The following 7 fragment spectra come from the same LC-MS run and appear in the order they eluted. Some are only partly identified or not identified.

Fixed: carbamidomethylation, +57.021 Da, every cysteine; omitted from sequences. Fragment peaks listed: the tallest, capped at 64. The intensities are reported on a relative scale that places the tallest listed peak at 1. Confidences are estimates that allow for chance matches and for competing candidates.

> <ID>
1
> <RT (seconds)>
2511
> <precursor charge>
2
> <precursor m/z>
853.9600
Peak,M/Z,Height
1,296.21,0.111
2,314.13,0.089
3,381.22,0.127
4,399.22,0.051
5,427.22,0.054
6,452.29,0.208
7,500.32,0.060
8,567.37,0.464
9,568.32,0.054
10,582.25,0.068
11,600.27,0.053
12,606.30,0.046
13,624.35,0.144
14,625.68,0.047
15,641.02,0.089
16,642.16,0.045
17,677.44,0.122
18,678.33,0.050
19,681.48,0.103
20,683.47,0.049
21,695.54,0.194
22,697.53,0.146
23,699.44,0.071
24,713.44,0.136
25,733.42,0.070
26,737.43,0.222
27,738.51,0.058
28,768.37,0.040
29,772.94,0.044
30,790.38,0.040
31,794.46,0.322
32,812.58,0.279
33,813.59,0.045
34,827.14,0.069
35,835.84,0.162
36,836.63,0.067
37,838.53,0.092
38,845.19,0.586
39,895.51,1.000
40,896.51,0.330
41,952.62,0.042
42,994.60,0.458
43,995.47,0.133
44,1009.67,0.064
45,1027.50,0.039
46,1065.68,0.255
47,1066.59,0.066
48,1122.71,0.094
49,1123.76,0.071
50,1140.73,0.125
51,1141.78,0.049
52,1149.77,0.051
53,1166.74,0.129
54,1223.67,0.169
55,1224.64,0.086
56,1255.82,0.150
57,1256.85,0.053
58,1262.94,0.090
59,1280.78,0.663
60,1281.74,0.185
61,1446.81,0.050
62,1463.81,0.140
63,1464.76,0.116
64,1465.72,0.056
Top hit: ELAIGGTAVGTGLN[Deamidated]AHPK
P(correct): 99%
Marked peaks:
296.21: b3-H2O
314.13: b3
381.22: y3
427.22: b4
452.29: y4
567.37: y5
568.32: y5 iso1
624.35: b7-H2O
641.02: y14++
695.54: b8-H2O
697.53: y15++
713.44: b8
737.43: y7
738.51: y7 iso1
794.46: b9-H2O
812.58: b9
813.59: b9 iso1
838.53: y8
845.19: precursor-H2O++
895.51: y9
896.51: y9 iso1
952.62: b11-H2O
994.60: y10
995.47: y10 iso1
1009.67: b12-H2O
1027.50: b12
1065.68: y11
1066.59: y11 iso1
1122.71: b13-H2O
1123.76: b13-H2O iso1
1140.73: b13
1141.78: b13 iso1
1149.77: y12-NH3
1166.74: y12
1223.67: y13
1224.64: y13 iso1
1255.82: b14
1256.85: b14 iso1
1280.78: y14
1281.74: y14 iso1
1463.81: b16

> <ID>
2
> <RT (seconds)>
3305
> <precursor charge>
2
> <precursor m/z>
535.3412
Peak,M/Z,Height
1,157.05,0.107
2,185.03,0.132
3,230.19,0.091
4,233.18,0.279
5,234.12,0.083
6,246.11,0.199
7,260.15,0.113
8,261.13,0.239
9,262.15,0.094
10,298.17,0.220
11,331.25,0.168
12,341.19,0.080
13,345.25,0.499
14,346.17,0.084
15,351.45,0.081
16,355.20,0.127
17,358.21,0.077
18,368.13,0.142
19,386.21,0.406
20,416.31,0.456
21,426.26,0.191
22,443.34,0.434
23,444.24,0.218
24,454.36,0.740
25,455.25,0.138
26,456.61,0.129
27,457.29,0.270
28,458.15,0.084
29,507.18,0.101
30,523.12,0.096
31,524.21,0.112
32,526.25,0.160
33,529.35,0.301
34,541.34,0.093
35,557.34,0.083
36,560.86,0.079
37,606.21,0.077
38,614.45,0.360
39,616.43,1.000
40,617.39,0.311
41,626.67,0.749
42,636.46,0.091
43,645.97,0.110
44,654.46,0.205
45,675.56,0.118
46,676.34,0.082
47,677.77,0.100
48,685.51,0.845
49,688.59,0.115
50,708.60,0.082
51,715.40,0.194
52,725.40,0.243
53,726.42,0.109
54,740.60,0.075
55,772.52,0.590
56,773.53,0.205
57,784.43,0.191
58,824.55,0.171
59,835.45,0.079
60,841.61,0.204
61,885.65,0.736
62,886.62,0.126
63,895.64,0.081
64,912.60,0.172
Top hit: AILGVSLAVAR
P(correct): 99%
Marked peaks:
157.05: y1-H2O or a2
185.03: b2
246.11: y2
298.17: b3
345.25: y3
355.20: b4
358.21: y7++
416.31: y4
443.34: y9++
454.36: b5
455.25: b5 iso1
526.25: precursor-H2O++
529.35: y5
541.34: b6
616.43: y6
617.39: y6 iso1
636.46: b7-H2O
654.46: b7
715.40: y7
725.40: b8
726.42: b8 iso1
772.52: y8
773.53: y8 iso1
824.55: b9
885.65: y9
886.62: y9 iso1
895.64: b10

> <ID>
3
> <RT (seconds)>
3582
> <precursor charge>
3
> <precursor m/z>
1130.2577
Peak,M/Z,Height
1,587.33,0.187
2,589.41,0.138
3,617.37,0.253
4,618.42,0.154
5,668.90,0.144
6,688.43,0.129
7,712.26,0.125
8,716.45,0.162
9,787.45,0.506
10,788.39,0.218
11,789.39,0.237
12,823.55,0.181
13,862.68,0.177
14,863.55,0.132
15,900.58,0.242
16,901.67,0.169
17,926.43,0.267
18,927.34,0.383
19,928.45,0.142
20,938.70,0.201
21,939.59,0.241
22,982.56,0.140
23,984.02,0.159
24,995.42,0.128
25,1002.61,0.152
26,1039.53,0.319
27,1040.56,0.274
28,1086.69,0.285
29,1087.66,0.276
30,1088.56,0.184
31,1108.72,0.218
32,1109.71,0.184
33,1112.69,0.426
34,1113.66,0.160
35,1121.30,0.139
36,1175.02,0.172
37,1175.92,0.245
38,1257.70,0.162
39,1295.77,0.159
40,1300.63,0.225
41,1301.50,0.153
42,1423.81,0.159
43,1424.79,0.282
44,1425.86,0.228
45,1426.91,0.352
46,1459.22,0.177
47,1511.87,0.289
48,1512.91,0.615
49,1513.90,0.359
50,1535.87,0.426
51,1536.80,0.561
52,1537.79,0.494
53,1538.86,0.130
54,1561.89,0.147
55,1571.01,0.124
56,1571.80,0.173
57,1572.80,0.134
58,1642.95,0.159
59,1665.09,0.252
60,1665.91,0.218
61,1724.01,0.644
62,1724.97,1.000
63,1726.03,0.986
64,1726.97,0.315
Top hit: LGDSVTTDHISPAGAIKPDSPAGLWLAEQGVQR as its M+2 isotope
P(correct): 90%
Marked peaks:
587.33: y5
716.45: y6
787.45: y7
788.39: y7 iso1
789.39: b8
823.55: b17-H2O++
862.68: y16++
900.58: y8
901.67: y8 iso1
926.43: b9 or y17++
938.70: b19++
1039.53: b10
1086.69: y9
1175.02: y23++
1300.63: b26++
1424.79: y13
1425.86: y13 iso1
1511.87: y14
1535.87: b16
1724.01: y16

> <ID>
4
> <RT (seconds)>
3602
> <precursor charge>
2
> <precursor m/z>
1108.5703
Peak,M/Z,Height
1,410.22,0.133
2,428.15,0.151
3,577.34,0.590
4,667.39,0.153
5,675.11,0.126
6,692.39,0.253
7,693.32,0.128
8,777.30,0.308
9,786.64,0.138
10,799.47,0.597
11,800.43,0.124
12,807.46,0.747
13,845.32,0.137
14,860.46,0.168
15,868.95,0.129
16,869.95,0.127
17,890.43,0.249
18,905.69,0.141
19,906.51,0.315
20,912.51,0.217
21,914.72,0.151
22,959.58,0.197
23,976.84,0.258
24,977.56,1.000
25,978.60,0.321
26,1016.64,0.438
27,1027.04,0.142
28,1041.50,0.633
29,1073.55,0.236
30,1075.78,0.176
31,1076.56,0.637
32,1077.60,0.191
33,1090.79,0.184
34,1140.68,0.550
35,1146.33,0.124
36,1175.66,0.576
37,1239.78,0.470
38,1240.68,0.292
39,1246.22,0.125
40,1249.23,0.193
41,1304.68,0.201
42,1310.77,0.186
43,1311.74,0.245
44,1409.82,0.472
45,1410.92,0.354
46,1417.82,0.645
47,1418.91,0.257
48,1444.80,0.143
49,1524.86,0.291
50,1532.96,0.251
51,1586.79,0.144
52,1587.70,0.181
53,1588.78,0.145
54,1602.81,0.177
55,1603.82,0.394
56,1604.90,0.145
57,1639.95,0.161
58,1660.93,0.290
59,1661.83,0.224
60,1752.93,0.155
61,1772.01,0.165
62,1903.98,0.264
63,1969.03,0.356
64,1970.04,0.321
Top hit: ALKDQGADLEVVAVN[Deamidated]DLTDTK
P(correct): 98%
Marked peaks:
410.22: b4-H2O
577.34: y5
667.39: b7-NH3
692.39: y6
693.32: y6 iso1
799.47: b8
800.43: b8 iso1
807.46: y7
906.51: y8
912.51: b9
959.58: y9-H2O
977.56: y9
978.60: y9 iso1
1016.64: y19++
1041.50: b10
1076.56: y10
1077.60: y10 iso1
1140.68: b11
1175.66: y11
1239.78: b12
1240.68: b12 iso1
1304.68: y12
1310.77: b13
1409.82: b14
1410.92: b14 iso1
1417.82: y13
1418.91: y13 iso1
1524.86: b15
1532.96: y14
1586.79: y15-NH3
1603.82: y15
1604.90: y15 iso1
1639.95: b16
1660.93: y16
1661.83: y16 iso1
1752.93: b17
1772.01: y17-NH3
1903.98: y18
1969.03: b19
1970.04: b19 iso1

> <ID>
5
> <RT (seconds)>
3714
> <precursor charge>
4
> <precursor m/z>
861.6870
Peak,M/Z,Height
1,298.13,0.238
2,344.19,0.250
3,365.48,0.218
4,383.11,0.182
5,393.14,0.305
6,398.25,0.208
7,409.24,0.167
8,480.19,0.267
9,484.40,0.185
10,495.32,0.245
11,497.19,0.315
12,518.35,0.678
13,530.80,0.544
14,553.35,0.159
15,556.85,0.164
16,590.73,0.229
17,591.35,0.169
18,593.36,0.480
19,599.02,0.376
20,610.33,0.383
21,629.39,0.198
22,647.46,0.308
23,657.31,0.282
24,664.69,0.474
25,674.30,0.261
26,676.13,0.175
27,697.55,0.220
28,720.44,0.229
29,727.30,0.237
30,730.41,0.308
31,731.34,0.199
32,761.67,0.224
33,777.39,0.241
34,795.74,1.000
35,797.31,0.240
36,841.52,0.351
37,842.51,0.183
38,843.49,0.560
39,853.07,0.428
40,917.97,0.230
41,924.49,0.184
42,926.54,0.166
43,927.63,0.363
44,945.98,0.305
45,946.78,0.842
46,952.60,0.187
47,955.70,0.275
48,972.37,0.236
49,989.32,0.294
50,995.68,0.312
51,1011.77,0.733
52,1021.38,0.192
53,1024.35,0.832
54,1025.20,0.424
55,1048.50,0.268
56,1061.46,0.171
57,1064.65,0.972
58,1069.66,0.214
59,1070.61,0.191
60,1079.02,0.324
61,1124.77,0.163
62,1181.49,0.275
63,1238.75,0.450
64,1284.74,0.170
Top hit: IPSIFVWTHDSIGVGEDGPTHQPIEHLAAYR as its M+1 isotope
P(correct): 95%
Marked peaks:
298.13: b3
409.24: y3
480.19: y4
593.36: y5
599.02: b10++
629.39: a6
657.31: b6
727.30: b13++
730.41: y6
843.49: b7
853.07: y15++
926.54: b8-H2O
927.63: b17++
945.98: y17++
972.37: y8
995.68: y18++
1011.77: y27+++
1024.35: y19++
1069.66: y9
1181.49: y22++

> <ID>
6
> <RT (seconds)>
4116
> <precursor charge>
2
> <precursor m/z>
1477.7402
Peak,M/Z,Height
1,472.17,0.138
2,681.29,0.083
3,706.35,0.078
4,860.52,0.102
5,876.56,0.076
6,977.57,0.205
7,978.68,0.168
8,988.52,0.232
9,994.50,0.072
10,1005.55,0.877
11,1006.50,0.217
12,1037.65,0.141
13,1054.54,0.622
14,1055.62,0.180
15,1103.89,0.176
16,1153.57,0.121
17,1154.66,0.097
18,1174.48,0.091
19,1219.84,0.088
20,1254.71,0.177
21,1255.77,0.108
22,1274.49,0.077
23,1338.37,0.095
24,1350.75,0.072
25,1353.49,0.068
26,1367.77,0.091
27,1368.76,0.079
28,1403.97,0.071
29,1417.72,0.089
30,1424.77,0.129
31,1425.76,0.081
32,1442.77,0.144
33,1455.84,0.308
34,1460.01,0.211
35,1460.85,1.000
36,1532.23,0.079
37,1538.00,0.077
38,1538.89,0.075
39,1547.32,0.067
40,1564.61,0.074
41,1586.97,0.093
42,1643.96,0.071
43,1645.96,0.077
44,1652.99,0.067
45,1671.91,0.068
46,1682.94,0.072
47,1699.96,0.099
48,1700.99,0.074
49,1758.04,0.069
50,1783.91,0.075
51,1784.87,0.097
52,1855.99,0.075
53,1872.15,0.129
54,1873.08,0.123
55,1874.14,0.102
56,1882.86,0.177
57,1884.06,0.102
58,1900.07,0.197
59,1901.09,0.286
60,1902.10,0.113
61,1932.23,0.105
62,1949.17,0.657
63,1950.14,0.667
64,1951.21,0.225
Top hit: RDAEAYLGEPVTNAVITVPAYFSDAQR as its M+1 isotope
P(correct): 45%
Other candidates: RDAEAYLGEPVTN[Deamidated]AVITVPAYFSDAQR (45%)
Marked peaks, assuming the first:
472.17: b4
876.56: b8
977.57: a9
988.52: b9-NH3
1005.55: b9
1006.50: b9 iso1
1054.54: y9
1055.62: y9 iso1
1153.57: y10
1154.66: y10 iso1
1254.71: y11
1255.77: y11 iso1
1350.75: y12-NH3
1367.77: y12
1368.76: y12 iso1
1538.00: y14
1538.89: y14 iso1
1586.97: b15
1671.91: a16
1682.94: b16-NH3
1699.96: b16
1700.99: b16 iso1
1783.91: b17-NH3
1784.87: b17-NH3 iso1
1900.07: b18
1901.09: b18 iso1
1949.17: y18
1950.14: y18 iso1

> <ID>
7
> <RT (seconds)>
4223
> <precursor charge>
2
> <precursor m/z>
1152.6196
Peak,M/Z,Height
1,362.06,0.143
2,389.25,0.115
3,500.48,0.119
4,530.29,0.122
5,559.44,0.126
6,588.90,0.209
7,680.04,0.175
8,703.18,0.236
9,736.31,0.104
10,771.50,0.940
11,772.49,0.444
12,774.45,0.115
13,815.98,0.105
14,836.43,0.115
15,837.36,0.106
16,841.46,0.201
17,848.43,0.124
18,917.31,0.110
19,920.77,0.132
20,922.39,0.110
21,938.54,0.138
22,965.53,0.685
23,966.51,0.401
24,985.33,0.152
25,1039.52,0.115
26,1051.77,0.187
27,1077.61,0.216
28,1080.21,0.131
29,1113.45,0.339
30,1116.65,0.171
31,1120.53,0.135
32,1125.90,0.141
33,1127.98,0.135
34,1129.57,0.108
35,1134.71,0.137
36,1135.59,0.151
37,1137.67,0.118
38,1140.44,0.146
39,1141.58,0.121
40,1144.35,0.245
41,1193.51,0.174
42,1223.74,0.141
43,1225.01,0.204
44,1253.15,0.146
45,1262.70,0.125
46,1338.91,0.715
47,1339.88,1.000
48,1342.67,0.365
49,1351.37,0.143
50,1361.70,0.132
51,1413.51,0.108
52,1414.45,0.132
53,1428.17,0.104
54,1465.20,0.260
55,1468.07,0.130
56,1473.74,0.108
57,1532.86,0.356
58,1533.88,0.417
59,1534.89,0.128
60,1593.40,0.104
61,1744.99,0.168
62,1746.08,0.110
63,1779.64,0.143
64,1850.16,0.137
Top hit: AFLARPDLLILDEATSSVDTR as its M+1 isotope
P(correct): 90%
Marked peaks:
559.44: b5
771.50: b7
772.49: b7 iso1
836.43: y8
965.53: y9
966.51: y9 iso1
1116.65: y20++
1193.51: y11
1223.74: b11
1338.91: b12
1532.86: y14
1533.88: y14 iso1
1744.99: y16
1746.08: y16 iso1

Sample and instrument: The sample was sourced from Cutibacterium granulosum DSM 20700. The protease used was trypsin. Precursors were fragmented using CID; instrument: Orbitrap Fusion Lumos. MS2 resolution: low (0.5 m/z tolerance).